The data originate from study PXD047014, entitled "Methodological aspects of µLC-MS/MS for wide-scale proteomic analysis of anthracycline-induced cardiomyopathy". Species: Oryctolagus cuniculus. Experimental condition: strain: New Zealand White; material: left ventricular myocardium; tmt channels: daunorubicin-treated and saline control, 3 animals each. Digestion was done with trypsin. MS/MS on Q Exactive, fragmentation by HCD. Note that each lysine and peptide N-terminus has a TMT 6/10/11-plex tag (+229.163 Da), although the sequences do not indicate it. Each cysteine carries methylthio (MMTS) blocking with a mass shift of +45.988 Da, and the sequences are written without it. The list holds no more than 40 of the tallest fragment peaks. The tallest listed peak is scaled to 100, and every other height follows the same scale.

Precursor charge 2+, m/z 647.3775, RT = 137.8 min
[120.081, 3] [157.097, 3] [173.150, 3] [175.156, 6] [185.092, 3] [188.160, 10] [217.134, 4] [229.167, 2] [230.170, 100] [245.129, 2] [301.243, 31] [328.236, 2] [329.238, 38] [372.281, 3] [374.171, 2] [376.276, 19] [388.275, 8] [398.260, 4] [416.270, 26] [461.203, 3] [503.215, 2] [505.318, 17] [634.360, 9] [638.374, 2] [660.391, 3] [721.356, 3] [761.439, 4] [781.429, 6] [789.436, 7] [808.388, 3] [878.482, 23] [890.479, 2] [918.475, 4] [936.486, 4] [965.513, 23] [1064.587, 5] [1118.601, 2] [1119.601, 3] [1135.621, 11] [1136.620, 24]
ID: VSPFEEK - 99%
Monoisotopic mass: 1292.7382 Da; Mass error: +1.7 ppm; Intensity explained: 81%; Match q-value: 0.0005; Measured neutral mass: 1292.740 Da
Marked peaks:
376.276: y1
505.318: y2
634.360: y3
781.429: y4
878.482: y5
965.513: y6
329.238: b1
416.270: b2
660.391: b4
789.436: b5
918.475: b6
398.260: b2-H2O
301.243: a1
388.275: a2
761.439: a5
890.479: a6
638.374: precursor-H2O(2+)
157.097: internal SP-CO
185.092: internal SP
217.134: internal PF-CO
245.129: internal PF
374.171: internal PFE
461.203: internal SPFE
503.215: internal PFEE
120.081: F immonium
230.170: cleaved tag